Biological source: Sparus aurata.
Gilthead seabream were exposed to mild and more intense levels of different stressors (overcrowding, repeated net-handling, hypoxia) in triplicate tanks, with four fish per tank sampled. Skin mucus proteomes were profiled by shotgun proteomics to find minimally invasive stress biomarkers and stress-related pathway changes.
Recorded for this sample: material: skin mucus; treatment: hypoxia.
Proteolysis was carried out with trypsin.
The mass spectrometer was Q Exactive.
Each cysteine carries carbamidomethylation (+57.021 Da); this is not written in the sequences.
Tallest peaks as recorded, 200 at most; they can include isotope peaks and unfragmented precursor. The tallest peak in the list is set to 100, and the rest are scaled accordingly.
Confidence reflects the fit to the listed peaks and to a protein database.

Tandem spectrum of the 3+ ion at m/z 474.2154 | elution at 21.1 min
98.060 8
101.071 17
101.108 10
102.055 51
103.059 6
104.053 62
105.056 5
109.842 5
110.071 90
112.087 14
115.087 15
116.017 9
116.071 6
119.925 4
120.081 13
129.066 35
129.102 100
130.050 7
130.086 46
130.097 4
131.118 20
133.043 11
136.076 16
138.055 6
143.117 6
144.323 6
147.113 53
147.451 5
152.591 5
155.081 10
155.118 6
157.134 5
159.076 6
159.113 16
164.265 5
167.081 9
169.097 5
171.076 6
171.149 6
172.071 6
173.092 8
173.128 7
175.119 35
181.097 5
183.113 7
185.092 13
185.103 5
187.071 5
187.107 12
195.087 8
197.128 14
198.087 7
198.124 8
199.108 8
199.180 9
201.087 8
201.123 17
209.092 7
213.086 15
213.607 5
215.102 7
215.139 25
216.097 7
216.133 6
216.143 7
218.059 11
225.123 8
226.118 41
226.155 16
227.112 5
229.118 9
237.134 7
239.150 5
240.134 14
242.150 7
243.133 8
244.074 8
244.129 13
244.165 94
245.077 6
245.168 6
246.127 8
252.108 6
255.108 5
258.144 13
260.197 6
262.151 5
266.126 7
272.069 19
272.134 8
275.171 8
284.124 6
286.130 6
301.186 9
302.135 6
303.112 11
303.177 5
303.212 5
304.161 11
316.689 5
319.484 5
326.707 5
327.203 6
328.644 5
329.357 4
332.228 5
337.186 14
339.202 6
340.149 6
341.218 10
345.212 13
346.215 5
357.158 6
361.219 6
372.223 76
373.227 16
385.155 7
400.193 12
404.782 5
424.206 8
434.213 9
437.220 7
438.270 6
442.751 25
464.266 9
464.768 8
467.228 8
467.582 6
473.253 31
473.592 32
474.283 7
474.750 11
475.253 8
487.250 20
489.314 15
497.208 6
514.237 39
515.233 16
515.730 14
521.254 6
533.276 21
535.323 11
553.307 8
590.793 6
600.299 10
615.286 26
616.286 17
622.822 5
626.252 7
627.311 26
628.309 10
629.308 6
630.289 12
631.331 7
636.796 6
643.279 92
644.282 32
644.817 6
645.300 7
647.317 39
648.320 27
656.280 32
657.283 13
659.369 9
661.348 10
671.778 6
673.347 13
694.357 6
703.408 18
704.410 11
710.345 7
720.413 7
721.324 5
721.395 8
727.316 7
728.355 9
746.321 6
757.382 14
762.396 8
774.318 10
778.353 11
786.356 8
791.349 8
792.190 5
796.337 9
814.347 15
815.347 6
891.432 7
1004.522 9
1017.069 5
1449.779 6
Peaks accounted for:
129.102 → y1-18
244.165 → y2
643.279 → b5
104.053 → immonium M
147.113 → y1
102.055 → immonium E
130.086 → y1-17
647.317 → y6
514.237 → b4
644.282 → b5 iso1
648.320 → y6 iso1
615.286 → a5
533.276 → y5
616.286 → a5 iso1
226.155 → y2-18
112.087 → immonium R-17
345.212 → y3
630.289 → y6-17
400.193 → b3
778.353 → y7
303.112 → MNG internal
774.318 → b6
101.108 → immonium K
626.252 → b5-17
245.168 → y2 iso1
497.208 → b4-17
103.059 → immonium E iso1
746.321 → a6
327.203 → y3-18
105.056 → immonium M iso1
346.215 → y3 iso1
Best candidate: NRENEMNGMTPK
ID confidence: 99%
PTMs: none | Chemical formula: C55H93N19O21S2 | Calculated monoisotopic mass: 1419.6235 Da | Intensity explained: 34% | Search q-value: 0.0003 | From protein: Signal transducer and activator of transcription (STAT1, A0A671XHP9) | Location: 177-188 | Organism: Sparus aurata | Residues whose order the peaks leave open: N1-E3, G8-M9